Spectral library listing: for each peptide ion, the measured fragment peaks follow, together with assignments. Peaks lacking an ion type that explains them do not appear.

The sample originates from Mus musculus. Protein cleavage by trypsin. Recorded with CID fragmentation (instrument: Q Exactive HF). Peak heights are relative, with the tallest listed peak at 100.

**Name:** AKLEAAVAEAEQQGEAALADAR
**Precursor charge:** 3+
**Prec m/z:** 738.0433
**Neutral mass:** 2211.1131
m/z|Relative|label
361.187|20|y3
432.221|23|y4
442.266|7|b4
513.305|11|b5
545.303|30|y5
565.284|16|y11^2
584.337|26|b6
616.341|42|y6
661.339|11|b13-H2O^2
665.326|8|y13^2
683.405|31|b7
687.377|65|y7
754.443|11|b8
816.425|20|y8
855.440|6|y9-H2O
873.441|100|y9
883.486|33|b9
954.535|34|b10
983.498|8|y10-H2O
1001.506|19|y10
1083.562|18|b11
1129.558|7|y11
1339.685|22|b13
1396.710|18|b14
1458.703|8|y14
1525.766|10|b15
2212.117|33|p
How sure: confident